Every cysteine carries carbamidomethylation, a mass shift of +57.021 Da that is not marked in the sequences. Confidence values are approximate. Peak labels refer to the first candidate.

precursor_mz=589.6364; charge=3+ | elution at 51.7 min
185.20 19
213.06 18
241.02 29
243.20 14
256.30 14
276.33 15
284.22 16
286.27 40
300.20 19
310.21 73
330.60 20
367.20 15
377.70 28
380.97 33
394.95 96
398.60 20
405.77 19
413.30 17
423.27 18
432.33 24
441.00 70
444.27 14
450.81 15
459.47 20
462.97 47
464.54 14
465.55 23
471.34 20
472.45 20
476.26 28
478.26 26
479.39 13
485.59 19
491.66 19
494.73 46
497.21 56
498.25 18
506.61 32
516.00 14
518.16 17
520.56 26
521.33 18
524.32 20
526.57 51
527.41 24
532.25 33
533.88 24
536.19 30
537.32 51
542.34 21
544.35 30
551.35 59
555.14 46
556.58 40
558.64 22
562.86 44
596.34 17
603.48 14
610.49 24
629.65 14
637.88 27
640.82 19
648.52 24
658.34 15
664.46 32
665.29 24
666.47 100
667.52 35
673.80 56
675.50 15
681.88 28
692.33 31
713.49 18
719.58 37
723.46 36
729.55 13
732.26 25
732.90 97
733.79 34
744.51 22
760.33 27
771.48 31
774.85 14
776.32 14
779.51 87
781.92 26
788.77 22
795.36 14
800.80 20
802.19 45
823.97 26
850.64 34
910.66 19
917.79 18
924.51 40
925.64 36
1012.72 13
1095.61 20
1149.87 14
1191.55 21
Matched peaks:
310.21  y2
423.27  y3
537.32  y4
666.47  y5
779.51  y6
850.64  y7
1191.55  y10
596.34  y10++
394.95  b7++
459.47  b8++
494.73  b9++
551.35  b10++
729.55  b13++
286.27  b2-H2O
471.34  b4-H2O
276.33  a2
667.52  y5 13C
Best hit: [Formyl]-FKGKSPDEALENIYK
Match confidence: moderate
Competing matches: none close

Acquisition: This sample is of Sus scrofa domesticus origin. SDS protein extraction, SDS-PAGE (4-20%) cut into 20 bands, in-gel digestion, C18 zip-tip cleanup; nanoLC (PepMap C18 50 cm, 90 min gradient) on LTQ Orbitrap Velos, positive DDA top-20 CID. Experimental condition: strain: Pietrain; material: epididymal spermatozoa; health: mature fertile; fraction: gel band 16; extract: SDS extraction, SDS-PAGE in-gel tryptic digest. Proteins were subjected to digestion with trypsin. Instrument used: LTQ Orbitrap Velos. Fragmentation used: CID. Fragment m/z values are accurate only to about 0.5.